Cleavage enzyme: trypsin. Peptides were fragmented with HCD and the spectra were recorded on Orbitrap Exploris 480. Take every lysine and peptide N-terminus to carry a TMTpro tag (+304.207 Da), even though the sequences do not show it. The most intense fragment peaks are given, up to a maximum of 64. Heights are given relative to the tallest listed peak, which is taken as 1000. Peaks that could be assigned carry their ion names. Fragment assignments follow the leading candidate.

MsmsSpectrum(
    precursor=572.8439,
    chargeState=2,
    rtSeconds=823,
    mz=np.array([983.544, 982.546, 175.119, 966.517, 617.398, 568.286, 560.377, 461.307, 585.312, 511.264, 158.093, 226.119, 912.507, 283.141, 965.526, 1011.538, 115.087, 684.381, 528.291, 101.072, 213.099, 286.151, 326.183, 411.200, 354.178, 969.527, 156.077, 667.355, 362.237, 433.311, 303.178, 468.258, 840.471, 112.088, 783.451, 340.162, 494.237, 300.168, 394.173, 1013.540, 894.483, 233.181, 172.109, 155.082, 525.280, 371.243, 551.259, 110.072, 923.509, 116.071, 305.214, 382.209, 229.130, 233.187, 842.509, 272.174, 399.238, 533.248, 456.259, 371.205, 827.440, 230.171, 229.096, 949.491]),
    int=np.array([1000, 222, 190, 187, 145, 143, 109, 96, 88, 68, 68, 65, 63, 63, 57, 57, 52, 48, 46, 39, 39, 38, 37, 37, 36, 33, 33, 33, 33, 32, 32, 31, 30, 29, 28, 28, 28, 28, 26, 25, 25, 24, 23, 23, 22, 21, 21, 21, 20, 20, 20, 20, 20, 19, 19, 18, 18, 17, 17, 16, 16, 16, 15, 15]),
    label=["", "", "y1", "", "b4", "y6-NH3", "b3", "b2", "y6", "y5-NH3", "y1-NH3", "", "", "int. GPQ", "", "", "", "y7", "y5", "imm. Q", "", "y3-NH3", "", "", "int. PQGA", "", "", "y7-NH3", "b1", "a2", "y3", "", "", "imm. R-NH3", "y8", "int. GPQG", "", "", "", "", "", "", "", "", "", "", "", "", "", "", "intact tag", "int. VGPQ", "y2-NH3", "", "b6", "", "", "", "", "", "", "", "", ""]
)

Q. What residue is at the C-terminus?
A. Arginine (R)

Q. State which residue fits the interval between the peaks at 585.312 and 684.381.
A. The peaks are 99.069 apart, matching valine (V) with residue mass 99.068.

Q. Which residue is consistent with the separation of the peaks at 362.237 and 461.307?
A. The gap equals 99.070 and corresponds to valine (V), which has a residue mass of 99.068.

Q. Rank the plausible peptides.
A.
1) GVVGPQGAR - firm, 99%